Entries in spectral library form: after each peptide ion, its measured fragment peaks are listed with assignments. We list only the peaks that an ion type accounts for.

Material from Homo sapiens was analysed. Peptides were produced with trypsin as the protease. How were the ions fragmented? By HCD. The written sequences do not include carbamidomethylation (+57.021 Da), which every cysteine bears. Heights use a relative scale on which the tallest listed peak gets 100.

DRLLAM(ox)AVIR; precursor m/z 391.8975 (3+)
(143.119, 5) (internal AV-CO),
(158.093, 4) (y1-NH3),
(171.114, 1) (internal AV),
(175.120, 28) (y1),
(219.081, 3) (internal AM(ox)),
(255.110, 13) (b2-NH3),
(270.193, 2) (y2-H2O),
(271.177, 36) (y2-NH3),
(272.136, 15) (b2),
(285.174, 2) (b5²⁺),
(288.204, 39) (y2),
(303.177, 2) (y5²⁺),
(357.225, 6) (a3),
(358.694, 5) (b6²⁺),
(368.195, 2) (b3-NH3),
(370.566, 62) (precursor-CH4SO³⁺),
(383.278, 1) (internal RLL),
(385.220, 24) (b3),
(387.272, 40) (y3),
(441.287, 2) (y4-NH3),
(454.315, 3) (internal RLLA),
(458.310, 85) (y4),
(470.311, 14) (a4),
(498.305, 48) (b4),
(541.349, 38) (a5),
(569.343, 100) (b5),
(605.349, 9) (y5),
(612.384, 8) (y6-CH4SO),
(652.378, 2) (b6-CH4SO),
(676.385, 4) (y6),
(716.379, 14) (b6),
(759.425, 4) (a7),
(787.420, 6) (b7)
Probability correct: 99%

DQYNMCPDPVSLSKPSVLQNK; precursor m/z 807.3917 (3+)
(101.071, 7) (Imm-Q),
(129.102, 22) (y1-H2O),
(133.043, 12) (Imm-C(cam)),
(136.076, 39) (Imm-Y),
(147.112, 10) (y1),
(169.134, 8) (internal PV-CO),
(197.128, 7) (internal PV),
(201.123, 7) (internal SL),
(213.087, 11) (internal PD),
(226.082, 12) (b2-H2O),
(227.066, 21) (b2-NH3),
(242.150, 6) (internal LQ),
(244.092, 100) (b2),
(258.090, 11) (internal CP),
(261.155, 16) (y2),
(278.113, 20) (internal YN),
(292.079, 10) (internal MC),
(372.186, 8) (y3-NH3),
(373.116, 14) (internal CPD),
(389.213, 8) (y3),
(406.123, 10) (internal NMC),
(407.156, 12) (b3),
(409.153, 12) (internal YNM),
(409.209, 8) (internal PDPV),
(502.299, 12) (y4),
(504.169, 10) (b4-NH3),
(521.196, 8) (b4),
(600.851, 8) (y11²⁺),
(652.232, 12) (b5),
(698.910, 61) (y13²⁺),
(756.430, 9) (y14²⁺),
(785.452, 45) (y7),
(804.950, 64) (y15²⁺),
(876.449, 10) (y16-NH3²⁺),
(884.966, 21) (y16²⁺),
(885.465, 27) (y16²⁺ M+1),
(913.539, 7) (y8),
(950.487, 12) (y17²⁺),
(1000.583, 16) (y9),
(1007.499, 10) (y18²⁺),
(1113.655, 9) (y10),
(1200.698, 18) (y11),
(1396.827, 15) (y13),
(1608.894, 8) (y15)
Probability correct: 99%

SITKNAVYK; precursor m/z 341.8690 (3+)
(129.103, 21) (y1-H2O),
(130.087, 3) (y1-NH3),
(136.077, 3) (Imm-Y),
(147.114, 9) (y1),
(173.130, 91) (a2),
(201.125, 11) (b2),
(205.128, 1) (y3²⁺),
(212.141, 1) (internal TK-H2O),
(230.151, 9) (internal TK),
(285.157, 2) (internal NAV),
(310.179, 15) (y2),
(335.867, 2) (precursor-H2O³⁺),
(361.715, 6) (y6²⁺),
(403.237, 4) (y7-H2O²⁺),
(403.729, 7) (y7-NH3²⁺),
(409.247, 6) (y3),
(412.240, 100) (y7²⁺),
(468.783, 6) (y8²⁺),
(480.282, 6) (y4),
(594.330, 30) (y5),
(615.349, 2) (b6),
(722.427, 2) (y6)
Probability correct: 99%